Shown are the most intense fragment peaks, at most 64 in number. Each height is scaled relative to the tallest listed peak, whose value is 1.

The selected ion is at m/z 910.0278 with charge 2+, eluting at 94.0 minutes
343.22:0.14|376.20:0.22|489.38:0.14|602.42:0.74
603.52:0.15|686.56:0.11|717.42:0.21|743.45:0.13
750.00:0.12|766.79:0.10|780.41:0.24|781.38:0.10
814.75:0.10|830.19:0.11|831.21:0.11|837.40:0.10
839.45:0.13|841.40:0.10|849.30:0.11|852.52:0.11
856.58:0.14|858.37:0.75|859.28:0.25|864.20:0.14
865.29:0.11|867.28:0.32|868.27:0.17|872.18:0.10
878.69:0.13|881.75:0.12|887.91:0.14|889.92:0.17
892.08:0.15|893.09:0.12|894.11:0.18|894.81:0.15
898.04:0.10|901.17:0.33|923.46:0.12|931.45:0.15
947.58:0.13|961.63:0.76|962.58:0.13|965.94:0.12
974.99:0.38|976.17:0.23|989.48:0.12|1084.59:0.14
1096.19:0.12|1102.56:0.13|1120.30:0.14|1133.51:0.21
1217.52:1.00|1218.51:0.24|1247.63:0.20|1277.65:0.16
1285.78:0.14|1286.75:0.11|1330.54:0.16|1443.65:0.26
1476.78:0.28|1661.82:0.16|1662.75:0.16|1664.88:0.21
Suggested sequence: [TMT6plex]-LTQNGDMLDLLK[TMT6plex] (confidence 0.99)
Matched intensity: 53%
From protein: Dedicator of cytokinesis protein 4 (Dock4, P59764)
Protein positions: 578-589
Taxon: Mus musculus
Measured neutral mass: 1818.041 Da
Order not fixed by the main ion series: T2-Q3
Explained peaks: b1 (343.22), y1 (376.20), y2 (489.38), y3 (602.42), y3 isotope (603.52), y4 (717.42), b5 (743.45), b6-NH3 (841.40), b6 (858.37), b6 isotope (859.28), parent-H2O++ (901.17), y6 (961.63), y6 isotope (962.58), b7 (989.48), b8-H2O (1084.59), b8 (1102.56), y8 (1133.51), b9 (1217.52), b9 isotope (1218.51), y9 (1247.63), b10 (1330.54), b11 (1443.65), y11 (1476.78)

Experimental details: Biological source: Mus musculus. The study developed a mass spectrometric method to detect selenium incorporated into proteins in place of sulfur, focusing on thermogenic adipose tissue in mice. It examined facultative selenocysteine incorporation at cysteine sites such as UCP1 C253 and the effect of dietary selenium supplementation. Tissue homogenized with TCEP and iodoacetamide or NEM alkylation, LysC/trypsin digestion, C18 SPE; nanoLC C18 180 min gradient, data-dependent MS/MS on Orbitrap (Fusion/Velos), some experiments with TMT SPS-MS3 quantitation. The proteins underwent trypsin digestion. The instrument was LTQ Orbitrap Velos, and the fragmentation method was CID. Expect fragment mass errors of up to 0.5 m/z.